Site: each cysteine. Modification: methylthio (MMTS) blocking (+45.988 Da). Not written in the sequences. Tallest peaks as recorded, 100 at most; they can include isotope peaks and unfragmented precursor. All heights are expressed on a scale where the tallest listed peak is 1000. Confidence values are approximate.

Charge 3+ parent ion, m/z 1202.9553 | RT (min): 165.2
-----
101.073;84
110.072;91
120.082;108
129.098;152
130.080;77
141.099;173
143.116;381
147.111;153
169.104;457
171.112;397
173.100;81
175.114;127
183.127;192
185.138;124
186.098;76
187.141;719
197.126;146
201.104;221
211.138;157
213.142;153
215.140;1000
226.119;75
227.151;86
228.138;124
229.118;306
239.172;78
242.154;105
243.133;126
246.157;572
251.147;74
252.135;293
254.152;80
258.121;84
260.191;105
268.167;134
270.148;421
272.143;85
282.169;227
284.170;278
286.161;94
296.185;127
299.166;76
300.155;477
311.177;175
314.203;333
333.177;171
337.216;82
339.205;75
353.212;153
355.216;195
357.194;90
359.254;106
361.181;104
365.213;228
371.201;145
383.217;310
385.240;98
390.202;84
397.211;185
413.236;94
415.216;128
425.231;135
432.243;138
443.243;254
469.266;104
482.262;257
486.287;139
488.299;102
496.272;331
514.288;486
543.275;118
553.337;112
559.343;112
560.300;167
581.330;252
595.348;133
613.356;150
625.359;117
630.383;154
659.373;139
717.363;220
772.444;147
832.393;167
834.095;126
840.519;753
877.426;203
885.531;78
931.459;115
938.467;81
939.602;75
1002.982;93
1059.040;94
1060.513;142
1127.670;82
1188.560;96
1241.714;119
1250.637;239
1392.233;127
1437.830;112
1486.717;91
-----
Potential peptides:
* TLVEAVADNCPDAFIHIISNPVNSTVPIAAEVLK, probability 90%
Elemental formula: C160H260N40O50S2 | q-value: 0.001
Peak labels:
- y1, 147.111
- y4, 488.299
- y5, 559.343
- y6, 630.383
- y8, 840.519
- y9, 939.602
- y11, 1127.670
- y12, 1241.714
- y14, 1437.830
- b2, 215.140
- b3, 314.203
- b4, 443.243
- b5, 514.288
- b6, 613.356
- b2-18, 197.126
- b5-18, 496.272
- b6-18, 595.348
- a2, 187.141
- VEA internal, 300.155
- LVEA internal, 413.236
- PIAAE internal, 482.262
- PIAAEV internal, 581.330
- imm H, 110.072
- imm F, 120.082

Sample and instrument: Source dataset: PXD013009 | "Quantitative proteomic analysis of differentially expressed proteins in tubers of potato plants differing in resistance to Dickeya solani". The sample derives from Solanum tuberosum. The study compares tuber proteomes of potato cultivars and diploid Solanum hybrid clones that are highly resistant or susceptible to the soft-rot bacterium Dickeya solani. Tubers were wounded and inoculated with bacteria, mock-inoculated with water, or left intact, and sampled 8 hours later for label-free proteomics. Recorded for this sample: material: tuber tissue. The digest was prepared with trypsin. Mass spectrometer: Q Exactive.